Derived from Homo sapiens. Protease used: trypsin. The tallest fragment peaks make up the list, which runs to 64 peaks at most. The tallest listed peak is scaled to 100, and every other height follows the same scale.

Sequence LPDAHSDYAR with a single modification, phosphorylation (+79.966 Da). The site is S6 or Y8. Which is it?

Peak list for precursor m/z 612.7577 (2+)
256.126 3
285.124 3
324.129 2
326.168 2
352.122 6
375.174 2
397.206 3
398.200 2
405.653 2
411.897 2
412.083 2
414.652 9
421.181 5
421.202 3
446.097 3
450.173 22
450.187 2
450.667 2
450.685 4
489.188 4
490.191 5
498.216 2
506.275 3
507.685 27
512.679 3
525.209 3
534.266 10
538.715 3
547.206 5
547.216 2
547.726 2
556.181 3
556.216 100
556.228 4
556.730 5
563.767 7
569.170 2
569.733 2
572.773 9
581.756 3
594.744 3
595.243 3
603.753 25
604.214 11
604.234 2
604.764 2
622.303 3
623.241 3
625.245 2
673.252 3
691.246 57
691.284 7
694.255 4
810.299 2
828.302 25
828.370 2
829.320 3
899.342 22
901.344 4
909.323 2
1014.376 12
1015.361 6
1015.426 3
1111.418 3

Y8 accounts for y3 at 489.188 and y4 at 604.214, which S6 cannot do. The site is Y8, that is, LPDAHSDY[Phospho]AR.

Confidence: 99%
Assigned peaks: internal DAH (324.129) | b3 (326.168) | b4 (397.206) | y6-H2O^2 (405.653) | y6^2 (414.652) | internal PDAH (421.181) | internal SDY[Phospho] (446.097) | y7^2 (450.173) | y3 (489.188) | b8^2 (490.191) | a5 (506.275) | y8^2 (507.685) | b5 (534.266) | y9-H2O^2 (547.206) | y9^2 (556.216) | parent-H3PO4^2 (563.767) | parent-H2O^2 (603.753) | y4 (604.214) | parent-NH3^2 (604.234) | internal PDAHSD (623.241) | y5 (691.246) | y6-H2O (810.299) | y6 (828.302) | y7 (899.342) | y8 (1014.376) | y9 (1111.418)